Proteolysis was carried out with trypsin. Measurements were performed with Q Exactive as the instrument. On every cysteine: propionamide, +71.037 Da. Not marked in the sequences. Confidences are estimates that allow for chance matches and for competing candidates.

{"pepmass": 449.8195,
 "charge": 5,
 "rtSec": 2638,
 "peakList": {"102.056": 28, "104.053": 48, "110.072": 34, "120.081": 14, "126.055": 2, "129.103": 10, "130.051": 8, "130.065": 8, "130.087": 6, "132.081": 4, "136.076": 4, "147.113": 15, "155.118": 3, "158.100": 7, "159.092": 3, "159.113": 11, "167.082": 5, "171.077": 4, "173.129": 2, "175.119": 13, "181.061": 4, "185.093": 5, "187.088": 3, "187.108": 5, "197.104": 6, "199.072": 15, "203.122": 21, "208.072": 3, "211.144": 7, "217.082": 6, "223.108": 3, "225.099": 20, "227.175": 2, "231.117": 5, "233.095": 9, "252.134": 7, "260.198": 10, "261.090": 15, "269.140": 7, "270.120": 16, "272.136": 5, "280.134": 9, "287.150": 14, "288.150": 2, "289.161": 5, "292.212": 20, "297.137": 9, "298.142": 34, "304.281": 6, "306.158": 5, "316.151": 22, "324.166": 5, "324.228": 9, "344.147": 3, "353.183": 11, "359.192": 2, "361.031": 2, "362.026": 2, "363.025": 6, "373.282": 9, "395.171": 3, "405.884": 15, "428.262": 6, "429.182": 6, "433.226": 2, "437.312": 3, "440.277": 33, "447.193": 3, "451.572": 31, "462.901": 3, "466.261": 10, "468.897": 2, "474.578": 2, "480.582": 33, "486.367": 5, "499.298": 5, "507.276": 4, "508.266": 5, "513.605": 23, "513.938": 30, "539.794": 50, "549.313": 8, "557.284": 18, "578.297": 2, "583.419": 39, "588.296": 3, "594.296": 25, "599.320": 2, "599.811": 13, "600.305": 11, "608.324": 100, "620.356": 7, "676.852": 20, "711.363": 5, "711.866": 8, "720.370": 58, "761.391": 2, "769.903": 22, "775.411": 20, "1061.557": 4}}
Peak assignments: 175.119: y1 +R | 289.161: y2 +N | 549.313: y4 +FI | 775.411: y6 +PE | 466.261: y7++ +R | 539.794: y8++ +F | 608.324: y9++ +H | 405.884: y9+++ | 676.852: y10++ +H | 451.572: y10+++ | 720.370: y11++ +S | 480.582: y11+++ | 769.903: y12++ +V | 513.605: y12+++ | 557.284: y13+++ +M | 600.305: y14+++ +E | 217.082: b2 +ES | 316.151: b3 +V | 447.193: b4 +M | 272.136: y2-NH3 | 1061.557: y8-NH3 | 599.320: y9-H2O++ | 599.811: y9-NH3++ | 711.363: y11-H2O++ | 761.391: y12-NH3++ | 199.072: b2-H2O | 298.142: b3-H2O | 429.182: b4-H2O | 102.056: a1 | 159.113: internal SV-CO | 187.108: internal SV | 197.104: internal SH-CO | 203.122: internal VM-CO | 225.099: internal SH | 231.117: internal VM | 233.095: internal ME-CO | 261.090: internal ME | 306.158: internal VSH-H2O | 324.166: internal VSH | 578.297: internal HHFR | 104.053: Imm-M | 110.072: Imm-H | 120.081: Imm-F | 513.938: y12+++ isotope | 711.866: y11-H2O++ isotope
Sequence: ESVMEMVSHHFRPEFINR
Estimated confidence: near certain
Competing matches: n/a
Modified residues: none; Chemical formula: C98H149N29O28S2; Mass error: +1.9 ppm